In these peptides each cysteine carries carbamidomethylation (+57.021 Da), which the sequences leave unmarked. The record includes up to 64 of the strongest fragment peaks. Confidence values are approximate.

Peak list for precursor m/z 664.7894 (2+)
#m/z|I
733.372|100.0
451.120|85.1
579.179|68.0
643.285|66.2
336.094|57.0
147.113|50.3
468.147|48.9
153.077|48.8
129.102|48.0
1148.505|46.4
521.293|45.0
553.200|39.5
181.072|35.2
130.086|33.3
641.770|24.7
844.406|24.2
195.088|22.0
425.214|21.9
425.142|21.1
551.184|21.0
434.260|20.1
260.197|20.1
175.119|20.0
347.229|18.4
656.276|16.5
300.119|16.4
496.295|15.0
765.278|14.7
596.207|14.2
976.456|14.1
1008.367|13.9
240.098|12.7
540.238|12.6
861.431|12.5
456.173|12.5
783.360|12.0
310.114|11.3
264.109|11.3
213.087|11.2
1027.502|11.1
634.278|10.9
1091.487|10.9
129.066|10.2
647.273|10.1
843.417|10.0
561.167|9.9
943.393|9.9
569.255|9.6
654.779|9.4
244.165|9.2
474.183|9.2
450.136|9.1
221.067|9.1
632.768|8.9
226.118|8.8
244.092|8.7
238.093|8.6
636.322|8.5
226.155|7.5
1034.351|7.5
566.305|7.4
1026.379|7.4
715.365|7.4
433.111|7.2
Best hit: [Carbamyl]-HGDDQPDSSSLK (secure)
Mods: carbamylation on the N-terminus | Formula: C52H81N17O24 | Share of listed intensity explained: 56% | Backbone bonds with an ion: 11 of 11 | Species: Homo sapiens | Residues whose order the peaks leave open: none
Annotation: y1 at 147.113, y2 at 260.197, y3 at 347.229, y4 at 434.260, y5 at 521.293, y6 at 636.322, y7 at 733.372, y8 at 861.431, y9 at 976.456, y10 at 1091.487, y11 at 1148.505, b1 at 181.072, b2 at 238.093, b4 at 468.147, b5 at 596.207, y1-H2O at 129.102, y1-NH3 at 130.086, y7-H2O at 715.365, y8-H2O at 843.417, y8-NH3 at 844.406, b4-H2O at 450.136, b5-NH3 at 579.179, a1 at 153.077, precursor-NH3^2+ at 656.276, int. PD at 213.087, int. QP at 226.118, int. DQ at 244.092, int. PDS at 300.119, int. DDQP at 456.173, int. PDSSS at 474.183

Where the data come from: Sample species: Homo sapiens. Sample conditions: clinical group: histologically normal; time: adult; material: CD4+ T cells; extract: basic reversed-phase peptide fractionation; method: basic reversed-phase fractionation, LTQ Orbitrap Elite; fraction: 01. Protein digestion was performed with trypsin. MS/MS fragmentation: HCD.